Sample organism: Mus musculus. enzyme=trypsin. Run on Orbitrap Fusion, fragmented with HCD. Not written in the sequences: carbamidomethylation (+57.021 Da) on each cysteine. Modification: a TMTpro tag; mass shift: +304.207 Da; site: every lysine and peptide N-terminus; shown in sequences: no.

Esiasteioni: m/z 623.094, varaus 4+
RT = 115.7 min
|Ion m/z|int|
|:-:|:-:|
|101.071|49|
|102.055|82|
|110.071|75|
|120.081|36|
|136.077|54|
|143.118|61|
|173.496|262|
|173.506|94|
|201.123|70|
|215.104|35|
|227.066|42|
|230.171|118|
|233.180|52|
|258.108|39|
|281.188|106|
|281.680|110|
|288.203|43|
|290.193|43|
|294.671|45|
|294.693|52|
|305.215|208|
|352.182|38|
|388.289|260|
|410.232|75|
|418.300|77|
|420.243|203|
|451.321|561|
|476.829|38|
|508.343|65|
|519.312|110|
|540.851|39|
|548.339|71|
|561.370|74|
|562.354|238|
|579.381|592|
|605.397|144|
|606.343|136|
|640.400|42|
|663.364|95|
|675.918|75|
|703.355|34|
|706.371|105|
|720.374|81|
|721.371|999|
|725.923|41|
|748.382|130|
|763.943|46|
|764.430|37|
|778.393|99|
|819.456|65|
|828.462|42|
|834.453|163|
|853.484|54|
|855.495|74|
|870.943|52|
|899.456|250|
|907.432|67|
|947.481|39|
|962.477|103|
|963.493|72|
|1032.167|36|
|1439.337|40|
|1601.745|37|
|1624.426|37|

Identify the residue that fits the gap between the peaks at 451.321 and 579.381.
gap=128.060; residue=glutamine (Q); residue mass=128.059

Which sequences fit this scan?
DVSDIEDDKDGIQK [0.99]

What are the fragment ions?
451.321 y1, 579.381 y2, 290.193 y2²⁺, 763.943 y8²⁺, 828.462 y9²⁺, 420.243 b1, 519.312 b2, 606.343 b3, 721.371 b4, 834.453 b5, 963.493 b6, 870.943 b10²⁺, 899.456 b11²⁺, 561.370 y2-H2O, 562.354 y2-NH3, 281.680 y2-NH3²⁺, 640.400 y6-NH3²⁺, 819.456 y9-H2O²⁺, 703.355 b4-H2O, 947.481 b12-NH3²⁺, 548.339 internal-DK, 663.364 internal-DDK, 778.393 internal-DDKD, 101.071 imm(Q), 102.055 imm(E), 305.215 tag ion

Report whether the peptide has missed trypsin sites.
1 in total, after K9.

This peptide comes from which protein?
Hexokinase-2 (Hk2, O08528), residues 338 to 351.

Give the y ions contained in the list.
y1, y2, y8 and y9.

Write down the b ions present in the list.
b1, b2, b3, b4, b5, b6, b10 and b11.